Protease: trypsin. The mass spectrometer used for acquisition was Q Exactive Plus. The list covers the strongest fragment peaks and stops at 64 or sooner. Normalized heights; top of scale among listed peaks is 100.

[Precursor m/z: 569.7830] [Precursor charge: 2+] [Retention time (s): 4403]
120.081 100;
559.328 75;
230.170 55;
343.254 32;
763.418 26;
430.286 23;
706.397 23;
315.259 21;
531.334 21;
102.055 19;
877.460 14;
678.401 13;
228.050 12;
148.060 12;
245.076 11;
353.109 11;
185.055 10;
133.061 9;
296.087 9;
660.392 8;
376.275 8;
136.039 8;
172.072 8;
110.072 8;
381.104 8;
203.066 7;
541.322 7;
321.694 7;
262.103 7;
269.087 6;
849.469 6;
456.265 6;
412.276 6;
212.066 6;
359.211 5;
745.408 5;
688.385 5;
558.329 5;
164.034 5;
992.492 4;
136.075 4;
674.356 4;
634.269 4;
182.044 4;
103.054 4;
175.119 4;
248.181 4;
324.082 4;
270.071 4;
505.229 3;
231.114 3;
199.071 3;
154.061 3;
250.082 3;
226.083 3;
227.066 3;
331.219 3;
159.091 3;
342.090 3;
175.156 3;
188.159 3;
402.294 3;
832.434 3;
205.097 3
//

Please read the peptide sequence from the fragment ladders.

With m/z 569.7830 and charge 2+, the precursor has a neutral mass of 1137.551 Da.

Series: b; read from: N-terminus; start: a proton (1.007):
b1 343.254: +342.247 = L/I with the terminal +229.16
b2 430.286: +87.032 = S
b3 559.328: +129.042 = E
b4 706.397: +147.069 = F
b5 763.418: +57.021 = G
b6 877.460: +114.042 = N
Whole peptide (MH+, less water) minus the last b ion: 243.09 = a gap that may be D + Q, or E + N, or G + W (this step gives no order)

Combined: (tmt)-LSEFGN(243.09 Da). These steps give only the mass of each gap. I and L are not distinguished.

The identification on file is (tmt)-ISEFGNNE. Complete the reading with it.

243.09: NE, 243.086 by calculation
Peptide mass: 1137.551 Da (calculated).

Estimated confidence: 99%
Peaks accounted for:
148.060	y1
262.103	y2
343.254	b1
430.286	b2
559.328	b3
706.397	b4
763.418	b5
877.460	b6
245.076	y2-NH3
412.276	b2-H2O
541.322	b3-H2O
688.385	b4-H2O
745.408	b5-H2O
315.259	a1
402.294	a2
531.334	a3
678.401	a4
849.469	a6
172.072	internal GN
205.097	internal FG
102.055	Imm-E
120.081	Imm-F
230.170	whole tag